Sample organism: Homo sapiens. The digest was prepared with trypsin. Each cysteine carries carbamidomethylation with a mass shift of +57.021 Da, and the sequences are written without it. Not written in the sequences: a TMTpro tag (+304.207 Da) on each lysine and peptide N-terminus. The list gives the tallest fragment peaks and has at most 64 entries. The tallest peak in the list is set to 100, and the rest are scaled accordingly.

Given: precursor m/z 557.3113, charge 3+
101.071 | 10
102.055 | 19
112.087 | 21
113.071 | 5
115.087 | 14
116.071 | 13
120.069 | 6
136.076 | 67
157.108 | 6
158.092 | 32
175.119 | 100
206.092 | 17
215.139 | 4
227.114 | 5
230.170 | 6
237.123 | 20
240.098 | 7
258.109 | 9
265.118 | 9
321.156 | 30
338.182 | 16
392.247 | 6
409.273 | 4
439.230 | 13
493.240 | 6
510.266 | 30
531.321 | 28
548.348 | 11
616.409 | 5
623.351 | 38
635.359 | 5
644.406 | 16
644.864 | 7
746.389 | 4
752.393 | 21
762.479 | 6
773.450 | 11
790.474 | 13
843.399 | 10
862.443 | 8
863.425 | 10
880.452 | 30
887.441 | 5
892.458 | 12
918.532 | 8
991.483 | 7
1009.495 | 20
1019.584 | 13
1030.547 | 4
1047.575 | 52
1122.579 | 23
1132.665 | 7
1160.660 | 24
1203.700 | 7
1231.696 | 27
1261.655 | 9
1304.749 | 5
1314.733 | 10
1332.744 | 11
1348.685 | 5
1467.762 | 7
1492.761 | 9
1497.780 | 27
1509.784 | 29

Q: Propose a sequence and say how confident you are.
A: SRLEQEIATYR (0.99)

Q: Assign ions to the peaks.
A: Imm-Q = 101.071; Imm-E = 102.055; Imm-R-NH3 = 112.087; Imm-Y = 136.076; y1-H2O = 157.108; y1-NH3 = 158.092; y1 = 175.119; int. TY-CO = 237.123; int. EQ-H2O = 240.098; int. EQ = 258.109; int. TY = 265.118; y2-NH3 = 321.156; y2 = 338.182; b1 = 392.247; y3 = 439.230; y4-NH3 = 493.240; y4 = 510.266; b2-NH3 = 531.321; b2 = 548.348; y5 = 623.351; b3-NH3 = 644.406; y6 = 752.393; a4 = 762.479; b4-NH3 = 773.450; b4 = 790.474; y7-H2O = 862.443; y7-NH3 = 863.425; y7 = 880.452; b5 = 918.532; y8-H2O = 991.483; y8 = 1009.495; a6 = 1019.584; b6-NH3 = 1030.547; b6 = 1047.575; y9 = 1122.579; a7 = 1132.665; b7 = 1160.660; a8 = 1203.700; b8 = 1231.696; y10-NH3 = 1261.655; a9 = 1304.749; b9-H2O = 1314.733; b9 = 1332.744

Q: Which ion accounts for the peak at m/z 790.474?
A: At m/z 790.474 the ion is b4, which denotes the first 4 residues (SRLE), charge 1+.

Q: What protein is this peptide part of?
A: Keratin, type I cytoskeletal 19 (KRT19, P08727), residues 371 to 381.

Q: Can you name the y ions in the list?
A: y1, y2, y3, y4, y5, y6, y7, y8 and y9.

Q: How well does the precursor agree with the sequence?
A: Since the calculated m/z is 557.3113, the error works out to +0.1 ppm.